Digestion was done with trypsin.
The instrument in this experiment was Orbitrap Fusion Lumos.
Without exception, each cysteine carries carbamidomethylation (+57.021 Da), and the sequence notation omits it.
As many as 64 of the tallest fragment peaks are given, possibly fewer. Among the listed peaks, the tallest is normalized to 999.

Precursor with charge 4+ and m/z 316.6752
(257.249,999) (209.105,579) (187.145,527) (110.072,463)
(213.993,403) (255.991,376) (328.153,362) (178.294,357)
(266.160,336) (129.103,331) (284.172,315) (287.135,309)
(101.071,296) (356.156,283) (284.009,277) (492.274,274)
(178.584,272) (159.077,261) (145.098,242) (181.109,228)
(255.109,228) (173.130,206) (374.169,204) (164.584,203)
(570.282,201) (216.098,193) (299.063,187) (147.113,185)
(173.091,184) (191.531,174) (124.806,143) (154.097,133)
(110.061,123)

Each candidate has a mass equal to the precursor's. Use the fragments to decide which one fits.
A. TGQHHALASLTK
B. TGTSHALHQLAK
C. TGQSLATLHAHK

Select C (TGQSLATLHAHK).

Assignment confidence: 99%
Interpreted peaks: 101.071 is imm(Q); 110.072 is imm(H); 129.103 is y1-H2O; 147.113 is y1; 159.077 is b2; 266.160 is y2-H2O; 284.172 is y2; 287.135 is b3; 356.156 is b4-H2O; 374.169 is b4; 492.274 is y4